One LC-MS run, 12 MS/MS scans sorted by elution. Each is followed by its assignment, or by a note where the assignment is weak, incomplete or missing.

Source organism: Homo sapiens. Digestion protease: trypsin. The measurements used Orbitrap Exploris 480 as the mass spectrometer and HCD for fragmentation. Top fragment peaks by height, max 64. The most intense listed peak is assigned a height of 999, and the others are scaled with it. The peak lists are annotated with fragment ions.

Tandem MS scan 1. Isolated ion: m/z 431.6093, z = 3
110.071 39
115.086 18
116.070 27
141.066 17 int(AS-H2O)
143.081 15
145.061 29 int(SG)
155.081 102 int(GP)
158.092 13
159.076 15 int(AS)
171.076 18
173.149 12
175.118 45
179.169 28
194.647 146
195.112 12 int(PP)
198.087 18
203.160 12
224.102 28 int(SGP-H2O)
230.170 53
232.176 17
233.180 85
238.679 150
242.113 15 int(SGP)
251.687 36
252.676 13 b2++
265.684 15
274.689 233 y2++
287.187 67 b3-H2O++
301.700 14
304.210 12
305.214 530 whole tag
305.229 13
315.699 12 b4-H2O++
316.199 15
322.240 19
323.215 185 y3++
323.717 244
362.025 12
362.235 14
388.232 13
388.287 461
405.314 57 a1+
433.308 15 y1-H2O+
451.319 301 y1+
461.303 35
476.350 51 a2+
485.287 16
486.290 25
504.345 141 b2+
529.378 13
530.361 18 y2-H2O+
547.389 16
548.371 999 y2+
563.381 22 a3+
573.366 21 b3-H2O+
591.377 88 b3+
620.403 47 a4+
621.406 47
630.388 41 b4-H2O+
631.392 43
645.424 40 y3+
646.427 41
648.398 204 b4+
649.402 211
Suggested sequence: K(+304.21)ASGPPK(+304.21) [weak, 50%]; else (+304.21)-KASGPPK(+304.21) [very weak, 10%]; else anything else [weak, 40%]
These differ only in where the modification sits.

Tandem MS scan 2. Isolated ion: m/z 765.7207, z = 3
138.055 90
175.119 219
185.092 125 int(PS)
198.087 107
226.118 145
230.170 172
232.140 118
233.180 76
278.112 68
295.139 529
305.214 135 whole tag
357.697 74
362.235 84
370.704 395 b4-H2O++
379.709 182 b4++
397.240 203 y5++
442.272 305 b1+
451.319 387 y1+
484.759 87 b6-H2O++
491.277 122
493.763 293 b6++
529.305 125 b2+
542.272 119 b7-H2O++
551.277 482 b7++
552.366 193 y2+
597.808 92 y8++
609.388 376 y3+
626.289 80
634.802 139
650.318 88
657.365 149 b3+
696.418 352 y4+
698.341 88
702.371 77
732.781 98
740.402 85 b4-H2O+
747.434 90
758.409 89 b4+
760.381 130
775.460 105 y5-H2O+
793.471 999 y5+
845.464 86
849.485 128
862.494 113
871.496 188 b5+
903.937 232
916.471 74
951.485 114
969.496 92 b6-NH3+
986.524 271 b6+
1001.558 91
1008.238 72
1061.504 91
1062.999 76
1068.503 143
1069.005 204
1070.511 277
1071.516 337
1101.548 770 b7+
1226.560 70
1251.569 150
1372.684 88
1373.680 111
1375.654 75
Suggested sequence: (+304.21)-HSQTIDDP(+15.99)QC(+57.02)PSGTK(+304.21) [moderate, 75%]; else anything else [very weak, 25%]

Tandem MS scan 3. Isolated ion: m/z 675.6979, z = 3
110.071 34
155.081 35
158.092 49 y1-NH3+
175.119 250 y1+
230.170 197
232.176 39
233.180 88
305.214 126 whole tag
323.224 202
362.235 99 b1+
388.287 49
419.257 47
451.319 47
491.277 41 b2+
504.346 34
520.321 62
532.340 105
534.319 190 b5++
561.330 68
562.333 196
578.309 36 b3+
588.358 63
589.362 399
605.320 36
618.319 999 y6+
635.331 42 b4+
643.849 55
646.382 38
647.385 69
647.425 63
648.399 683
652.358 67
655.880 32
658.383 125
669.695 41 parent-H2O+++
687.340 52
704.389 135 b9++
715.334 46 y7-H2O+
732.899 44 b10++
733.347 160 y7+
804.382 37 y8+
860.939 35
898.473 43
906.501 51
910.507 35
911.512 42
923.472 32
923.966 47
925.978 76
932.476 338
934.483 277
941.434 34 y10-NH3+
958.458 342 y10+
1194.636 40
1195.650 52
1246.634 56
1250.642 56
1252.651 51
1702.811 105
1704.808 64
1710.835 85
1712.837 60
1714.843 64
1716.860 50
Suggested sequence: (+304.21)-GESGK(+304.21)PGAN(+0.98)GLSGER [very strong, 99%]
Bonds covered: 10 of 14

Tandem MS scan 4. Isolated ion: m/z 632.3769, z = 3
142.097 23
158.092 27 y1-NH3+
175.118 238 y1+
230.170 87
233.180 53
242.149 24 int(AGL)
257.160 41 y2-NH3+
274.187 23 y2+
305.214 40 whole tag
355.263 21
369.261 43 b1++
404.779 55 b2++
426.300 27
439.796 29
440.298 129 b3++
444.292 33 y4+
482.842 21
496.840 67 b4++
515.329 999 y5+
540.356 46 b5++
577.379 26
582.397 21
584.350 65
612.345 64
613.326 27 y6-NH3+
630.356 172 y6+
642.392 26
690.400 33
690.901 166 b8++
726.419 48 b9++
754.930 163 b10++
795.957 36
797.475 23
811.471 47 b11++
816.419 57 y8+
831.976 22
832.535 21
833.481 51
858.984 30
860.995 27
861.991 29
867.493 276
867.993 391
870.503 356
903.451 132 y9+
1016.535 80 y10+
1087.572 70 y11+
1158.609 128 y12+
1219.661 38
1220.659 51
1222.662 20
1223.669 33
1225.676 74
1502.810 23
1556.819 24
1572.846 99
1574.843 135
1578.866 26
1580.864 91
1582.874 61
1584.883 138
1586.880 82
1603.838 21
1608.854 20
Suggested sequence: (+304.21)-K(+304.21)AAISGEN(+0.98)AGLVR [very strong, 99%]
Bonds covered: 11 of 12

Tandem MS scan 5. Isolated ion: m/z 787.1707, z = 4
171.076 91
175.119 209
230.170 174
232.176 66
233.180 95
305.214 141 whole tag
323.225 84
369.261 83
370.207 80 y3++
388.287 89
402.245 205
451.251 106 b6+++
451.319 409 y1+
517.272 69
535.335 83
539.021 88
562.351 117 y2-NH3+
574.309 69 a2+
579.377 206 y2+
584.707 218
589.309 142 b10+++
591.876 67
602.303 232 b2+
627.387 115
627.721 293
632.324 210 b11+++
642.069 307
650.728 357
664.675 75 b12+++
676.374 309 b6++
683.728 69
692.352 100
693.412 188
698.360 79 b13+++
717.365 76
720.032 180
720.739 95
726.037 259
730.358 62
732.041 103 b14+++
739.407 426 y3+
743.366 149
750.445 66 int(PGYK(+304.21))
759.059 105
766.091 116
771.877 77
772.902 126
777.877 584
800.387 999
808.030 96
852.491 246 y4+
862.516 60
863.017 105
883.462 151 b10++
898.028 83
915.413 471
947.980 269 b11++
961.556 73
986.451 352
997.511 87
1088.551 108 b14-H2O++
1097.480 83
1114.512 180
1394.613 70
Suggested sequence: (+304.21)-C(+57.02)HPGYK(+304.21)PTTDEPTTVIC(+57.02)QK(+304.21) at M+1 [very strong, 99%]
Bonds covered: 11 of 18

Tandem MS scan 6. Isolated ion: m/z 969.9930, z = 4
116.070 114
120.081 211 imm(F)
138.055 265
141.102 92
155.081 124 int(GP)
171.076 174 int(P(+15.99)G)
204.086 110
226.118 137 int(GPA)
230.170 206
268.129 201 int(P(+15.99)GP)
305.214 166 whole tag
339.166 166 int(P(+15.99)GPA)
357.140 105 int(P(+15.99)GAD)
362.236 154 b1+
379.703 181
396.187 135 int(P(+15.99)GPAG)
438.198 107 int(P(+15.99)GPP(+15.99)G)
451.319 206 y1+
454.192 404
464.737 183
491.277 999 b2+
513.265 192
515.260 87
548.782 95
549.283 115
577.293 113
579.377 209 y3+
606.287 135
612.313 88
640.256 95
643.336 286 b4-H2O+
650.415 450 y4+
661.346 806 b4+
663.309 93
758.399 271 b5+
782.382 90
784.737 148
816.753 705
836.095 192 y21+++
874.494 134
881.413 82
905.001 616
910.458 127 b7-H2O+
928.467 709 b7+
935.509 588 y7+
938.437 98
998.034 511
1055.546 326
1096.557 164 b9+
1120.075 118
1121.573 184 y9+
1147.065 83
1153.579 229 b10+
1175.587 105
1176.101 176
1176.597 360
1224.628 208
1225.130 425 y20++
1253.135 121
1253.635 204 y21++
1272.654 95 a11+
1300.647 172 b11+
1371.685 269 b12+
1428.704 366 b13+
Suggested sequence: (+304.21)-GEP(+15.99)GPP(+15.99)GPAGFAGP(+15.99)P(+15.99)GADGQP(+15.99)GAK(+304.21)GEP(+15.99)GDAGAK(+304.21) [weak, 40%]; else anything else [weak, 60%]

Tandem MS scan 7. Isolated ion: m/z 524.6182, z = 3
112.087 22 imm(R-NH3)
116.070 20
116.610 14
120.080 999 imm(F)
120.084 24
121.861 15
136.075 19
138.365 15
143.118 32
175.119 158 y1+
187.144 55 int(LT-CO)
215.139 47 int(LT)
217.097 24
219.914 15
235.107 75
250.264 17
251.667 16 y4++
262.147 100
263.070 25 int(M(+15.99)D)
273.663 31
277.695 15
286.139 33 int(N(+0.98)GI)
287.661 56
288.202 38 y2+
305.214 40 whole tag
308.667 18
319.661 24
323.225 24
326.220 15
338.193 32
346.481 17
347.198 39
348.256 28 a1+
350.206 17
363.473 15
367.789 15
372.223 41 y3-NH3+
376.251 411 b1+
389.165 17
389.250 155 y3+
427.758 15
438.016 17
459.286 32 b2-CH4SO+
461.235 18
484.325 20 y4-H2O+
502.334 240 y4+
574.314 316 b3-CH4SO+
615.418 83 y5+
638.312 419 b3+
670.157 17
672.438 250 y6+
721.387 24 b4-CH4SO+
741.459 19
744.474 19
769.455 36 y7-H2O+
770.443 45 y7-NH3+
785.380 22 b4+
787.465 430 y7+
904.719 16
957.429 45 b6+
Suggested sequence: (+304.21)-AM(+15.99)DFN(+0.98)GILTIR [strong, 90%]
Bonds covered: 9 of 10

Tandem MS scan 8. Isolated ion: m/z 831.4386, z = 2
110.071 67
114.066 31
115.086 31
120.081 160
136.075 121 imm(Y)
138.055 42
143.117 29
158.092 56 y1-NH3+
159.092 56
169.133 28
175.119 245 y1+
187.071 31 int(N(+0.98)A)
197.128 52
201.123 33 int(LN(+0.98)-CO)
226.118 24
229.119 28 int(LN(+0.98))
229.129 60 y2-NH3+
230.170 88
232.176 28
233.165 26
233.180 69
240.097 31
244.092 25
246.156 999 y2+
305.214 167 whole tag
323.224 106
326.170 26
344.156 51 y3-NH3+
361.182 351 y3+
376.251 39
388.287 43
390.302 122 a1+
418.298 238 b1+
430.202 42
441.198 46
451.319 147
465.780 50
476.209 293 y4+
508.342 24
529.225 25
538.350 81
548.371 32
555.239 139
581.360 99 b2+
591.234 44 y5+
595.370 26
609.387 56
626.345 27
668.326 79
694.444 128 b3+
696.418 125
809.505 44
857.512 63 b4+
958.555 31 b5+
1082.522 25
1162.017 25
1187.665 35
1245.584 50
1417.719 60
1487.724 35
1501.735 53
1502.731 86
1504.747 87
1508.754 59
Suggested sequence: (+304.21)-IYLYTLN(+0.98)DN(+0.98)AR [very strong, 99%]
Bonds covered: 10 of 10

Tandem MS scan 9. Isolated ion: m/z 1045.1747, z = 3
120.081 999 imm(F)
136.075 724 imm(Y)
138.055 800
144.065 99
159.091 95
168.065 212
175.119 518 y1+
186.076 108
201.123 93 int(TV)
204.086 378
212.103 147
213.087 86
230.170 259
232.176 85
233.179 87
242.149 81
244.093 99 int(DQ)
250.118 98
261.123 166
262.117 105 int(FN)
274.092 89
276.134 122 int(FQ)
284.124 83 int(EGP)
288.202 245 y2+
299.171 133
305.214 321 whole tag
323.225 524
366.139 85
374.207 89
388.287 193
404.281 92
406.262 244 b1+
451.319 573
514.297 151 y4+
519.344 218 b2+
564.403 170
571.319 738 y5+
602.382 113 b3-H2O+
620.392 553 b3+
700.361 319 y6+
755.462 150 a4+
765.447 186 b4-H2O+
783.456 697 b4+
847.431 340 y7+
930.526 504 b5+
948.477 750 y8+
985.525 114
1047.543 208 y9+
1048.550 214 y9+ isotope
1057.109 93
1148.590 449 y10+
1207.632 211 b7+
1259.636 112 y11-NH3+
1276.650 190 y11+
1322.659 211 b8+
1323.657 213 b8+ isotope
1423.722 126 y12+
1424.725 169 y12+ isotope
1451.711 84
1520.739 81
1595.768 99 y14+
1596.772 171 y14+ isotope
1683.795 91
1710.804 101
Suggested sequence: (+304.21)-TLTYFNYDQSGDFQTVTFEGPEIR at M+1 [very strong, 99%]
Bonds covered: 19 of 23

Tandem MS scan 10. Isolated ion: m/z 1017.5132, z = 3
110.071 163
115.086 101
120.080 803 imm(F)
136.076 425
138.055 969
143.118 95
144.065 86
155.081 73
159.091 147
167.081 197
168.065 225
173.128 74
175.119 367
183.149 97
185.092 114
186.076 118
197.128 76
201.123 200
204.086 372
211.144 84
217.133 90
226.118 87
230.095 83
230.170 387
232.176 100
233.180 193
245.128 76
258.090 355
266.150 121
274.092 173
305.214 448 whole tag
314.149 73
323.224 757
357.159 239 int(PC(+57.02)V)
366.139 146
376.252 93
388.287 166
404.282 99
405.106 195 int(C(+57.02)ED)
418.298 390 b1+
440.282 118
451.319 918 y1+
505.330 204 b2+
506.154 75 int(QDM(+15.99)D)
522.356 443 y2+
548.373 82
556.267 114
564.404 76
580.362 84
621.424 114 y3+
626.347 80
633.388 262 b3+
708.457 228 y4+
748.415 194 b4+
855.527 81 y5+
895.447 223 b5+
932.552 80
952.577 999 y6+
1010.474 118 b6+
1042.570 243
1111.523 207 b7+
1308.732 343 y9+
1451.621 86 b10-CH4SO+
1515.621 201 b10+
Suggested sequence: (+304.21)-LSQDM(+15.99)DTC(+57.02)EDILPC(+57.02)VPFSVAK(+304.21) at M+1 [very strong, 99%]
Bonds covered: 15 of 20

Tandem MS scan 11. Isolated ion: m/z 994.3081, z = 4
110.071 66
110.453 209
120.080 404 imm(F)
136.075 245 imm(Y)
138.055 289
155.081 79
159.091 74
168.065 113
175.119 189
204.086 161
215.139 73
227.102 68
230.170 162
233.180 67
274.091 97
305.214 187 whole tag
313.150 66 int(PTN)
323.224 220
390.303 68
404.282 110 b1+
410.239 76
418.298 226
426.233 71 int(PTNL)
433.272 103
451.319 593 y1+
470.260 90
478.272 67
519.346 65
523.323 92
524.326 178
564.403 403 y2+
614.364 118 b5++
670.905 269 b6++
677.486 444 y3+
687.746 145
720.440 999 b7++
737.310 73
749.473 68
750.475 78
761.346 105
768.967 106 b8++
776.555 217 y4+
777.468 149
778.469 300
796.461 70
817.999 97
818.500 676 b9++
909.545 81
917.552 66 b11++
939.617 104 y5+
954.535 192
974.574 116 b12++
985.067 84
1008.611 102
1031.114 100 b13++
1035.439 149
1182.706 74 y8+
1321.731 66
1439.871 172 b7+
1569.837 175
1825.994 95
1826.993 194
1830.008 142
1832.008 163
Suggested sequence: (+304.21)-VEK(+304.21)FDLVPVPTNLYGDFFTGDAYVILK(+304.21) at M+1 [very strong, 99%]
Bonds covered: 15 of 26

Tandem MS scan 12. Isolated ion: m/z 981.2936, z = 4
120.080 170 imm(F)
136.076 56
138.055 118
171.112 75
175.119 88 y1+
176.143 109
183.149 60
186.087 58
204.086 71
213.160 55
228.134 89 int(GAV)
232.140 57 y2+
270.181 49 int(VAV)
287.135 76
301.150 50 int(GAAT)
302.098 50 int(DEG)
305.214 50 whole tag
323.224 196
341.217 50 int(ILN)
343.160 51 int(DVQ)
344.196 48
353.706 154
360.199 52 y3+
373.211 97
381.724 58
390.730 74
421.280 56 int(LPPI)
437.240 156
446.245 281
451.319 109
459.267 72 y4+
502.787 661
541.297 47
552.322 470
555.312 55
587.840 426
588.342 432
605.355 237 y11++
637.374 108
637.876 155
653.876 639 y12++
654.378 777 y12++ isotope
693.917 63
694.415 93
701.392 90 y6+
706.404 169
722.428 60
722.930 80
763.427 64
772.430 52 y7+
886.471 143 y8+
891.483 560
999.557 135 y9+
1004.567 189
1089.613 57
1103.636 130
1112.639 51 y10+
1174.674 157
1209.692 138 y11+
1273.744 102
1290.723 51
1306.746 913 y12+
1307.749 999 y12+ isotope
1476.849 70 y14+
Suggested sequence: (+304.21)-AGAATGRIVAVIGAVVDVQFDEGLPPILNALEVQGR at M+2 [weak, 60%]; else (+304.21)-AGAATGRIVAVIGAVVDVQ(+0.98)FDEGLPPILNALEVQGR at M+1 [very weak, 30%]
A deamidated peptide is hard to tell from a heavier isotope of the unmodified one.